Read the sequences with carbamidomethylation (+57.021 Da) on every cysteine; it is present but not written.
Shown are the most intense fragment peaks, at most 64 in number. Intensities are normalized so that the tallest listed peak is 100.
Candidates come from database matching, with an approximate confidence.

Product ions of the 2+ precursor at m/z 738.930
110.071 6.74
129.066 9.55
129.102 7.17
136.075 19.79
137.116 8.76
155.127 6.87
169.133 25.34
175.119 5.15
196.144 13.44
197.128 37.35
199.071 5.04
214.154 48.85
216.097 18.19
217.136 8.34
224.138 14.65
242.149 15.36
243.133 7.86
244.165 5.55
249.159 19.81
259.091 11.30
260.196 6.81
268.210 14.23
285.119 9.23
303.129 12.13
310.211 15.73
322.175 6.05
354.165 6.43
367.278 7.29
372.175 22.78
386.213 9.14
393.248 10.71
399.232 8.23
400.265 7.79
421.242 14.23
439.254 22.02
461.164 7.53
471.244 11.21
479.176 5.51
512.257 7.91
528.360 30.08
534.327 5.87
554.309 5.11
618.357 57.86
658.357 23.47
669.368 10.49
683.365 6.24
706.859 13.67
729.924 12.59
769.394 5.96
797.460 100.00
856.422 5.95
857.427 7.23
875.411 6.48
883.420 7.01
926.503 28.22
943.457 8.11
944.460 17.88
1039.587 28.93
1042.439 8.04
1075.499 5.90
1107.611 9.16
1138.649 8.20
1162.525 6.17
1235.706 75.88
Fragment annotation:
- y1-18, 129.10
- internal PV-28, 169.13
- internal PV, 197.13
- a2, 214.15
- b2-18, 224.14
- b2, 242.15
- internal LE, 243.13
- internal LPV, 310.21
- b3-17, 322.18
- y7^2, 399.23
- y3, 400.27
- b4-17, 421.24
- internal PVLE, 439.25
- y4, 528.36
- b5-17, 534.33
- y11^2, 618.36
- precursor-18^2, 729.92
- y7, 797.46
- y8, 926.50
- y9, 1039.59
- y10, 1138.65
- y11, 1235.71
Peptide call: QLPVLEPGDKPRK (confident, 99%)
Modified residues: none
Molecular formula: C66H113N19O19
Theoretical neutral mass: 1475.8460 Da
Share of listed intensity explained: 58%
Backbone bonds with an ion: 7 of 12
Organism: Homo sapiens
Observed mass: 1475.845 Da
Order not shown by the fragments: Q1-L2, P7-D9, P11-K13

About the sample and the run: Taxon: Homo sapiens. Recorded for this sample: strain: HEK293; material: cells; extract: total proteome; method: SILAC labelling; fraction: 07. Protease: trypsin. Fragmentation mode: HCD.